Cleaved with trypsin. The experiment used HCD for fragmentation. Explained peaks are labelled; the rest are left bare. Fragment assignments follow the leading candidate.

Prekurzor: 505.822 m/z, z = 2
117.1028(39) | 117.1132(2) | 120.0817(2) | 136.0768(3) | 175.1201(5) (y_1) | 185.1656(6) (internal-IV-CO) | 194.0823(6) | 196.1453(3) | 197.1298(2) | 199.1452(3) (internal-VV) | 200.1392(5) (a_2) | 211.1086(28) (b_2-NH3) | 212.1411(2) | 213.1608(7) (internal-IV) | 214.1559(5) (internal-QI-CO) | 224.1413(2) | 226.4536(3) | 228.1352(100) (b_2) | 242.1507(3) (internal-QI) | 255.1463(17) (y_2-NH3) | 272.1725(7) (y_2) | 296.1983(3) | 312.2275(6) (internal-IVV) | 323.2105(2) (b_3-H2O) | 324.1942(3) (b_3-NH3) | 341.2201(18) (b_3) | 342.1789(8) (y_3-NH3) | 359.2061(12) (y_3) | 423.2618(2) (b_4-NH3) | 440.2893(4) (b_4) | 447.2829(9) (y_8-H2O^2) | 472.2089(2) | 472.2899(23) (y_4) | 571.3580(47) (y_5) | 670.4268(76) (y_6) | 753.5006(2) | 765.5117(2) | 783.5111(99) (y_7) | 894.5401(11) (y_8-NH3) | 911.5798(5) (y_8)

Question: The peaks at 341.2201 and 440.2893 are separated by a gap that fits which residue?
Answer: The peaks are 99.0692 apart, matching valine (V) with residue mass 99.0684.

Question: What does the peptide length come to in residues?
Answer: The peptide is 9 residues long.

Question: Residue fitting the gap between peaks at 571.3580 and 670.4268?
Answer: A residue mass of 99.0684, that of valine (V), matches the observed gap of 99.0688.

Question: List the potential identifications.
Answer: VQIVVISPR, probability 0.99

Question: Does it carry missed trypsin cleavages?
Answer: Missed sites: 0.

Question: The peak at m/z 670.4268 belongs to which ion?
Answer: Ion y_6 is the peak at m/z 670.4268: the last 6 residues (VVISPR), charge 1+.

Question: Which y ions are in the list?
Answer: y1, y2, y3, y4, y5, y6, y7 and y8.